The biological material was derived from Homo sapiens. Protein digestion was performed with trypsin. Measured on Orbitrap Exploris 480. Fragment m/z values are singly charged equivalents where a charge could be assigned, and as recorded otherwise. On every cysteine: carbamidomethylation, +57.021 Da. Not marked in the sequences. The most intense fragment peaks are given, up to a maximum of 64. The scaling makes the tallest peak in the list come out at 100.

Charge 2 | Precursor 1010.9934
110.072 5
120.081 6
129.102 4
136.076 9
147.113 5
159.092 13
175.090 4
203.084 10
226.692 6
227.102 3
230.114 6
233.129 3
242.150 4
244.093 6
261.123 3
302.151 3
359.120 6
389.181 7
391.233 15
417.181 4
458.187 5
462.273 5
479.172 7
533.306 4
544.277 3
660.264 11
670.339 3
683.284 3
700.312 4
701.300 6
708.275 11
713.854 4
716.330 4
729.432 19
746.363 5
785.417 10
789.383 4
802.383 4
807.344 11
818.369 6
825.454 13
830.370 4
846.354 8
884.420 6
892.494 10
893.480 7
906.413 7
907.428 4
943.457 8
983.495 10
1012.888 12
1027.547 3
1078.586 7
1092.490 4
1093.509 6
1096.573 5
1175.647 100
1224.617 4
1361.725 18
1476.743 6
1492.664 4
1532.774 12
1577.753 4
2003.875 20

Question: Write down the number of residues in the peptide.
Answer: Residue count: 18.

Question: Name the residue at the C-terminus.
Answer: Residue: lysine (K).

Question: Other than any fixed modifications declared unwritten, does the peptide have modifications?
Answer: No.

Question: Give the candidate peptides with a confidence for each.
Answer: MAVDQDWPSVYPVAAPFK
Probability: 0.99

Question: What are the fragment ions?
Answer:
120.081	Imm-F
129.102	y1-H2O
136.076	Imm-Y
147.113	y1
159.092	Imm-W
175.090	a2
203.084	b2
233.129	internal YP-CO
242.150	internal VAA
244.093	internal DQ
261.123	internal YP
302.151	b3
359.120	internal DQD
391.233	y3
417.181	b4
458.187	internal VDQD
462.273	y4
533.306	y5
544.277	internal PSVYP
660.264	b6
729.432	y7
846.354	b7
892.494	y8
1078.586	y10
1175.647	y11
1361.725	y12
1476.743	y13

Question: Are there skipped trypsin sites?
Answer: Zero missed sites.

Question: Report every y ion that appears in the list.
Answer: y1, y3, y4, y5, y7, y8, y10, y11, y12 and y13.

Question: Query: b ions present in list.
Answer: b2, b3, b4, b6 and b7.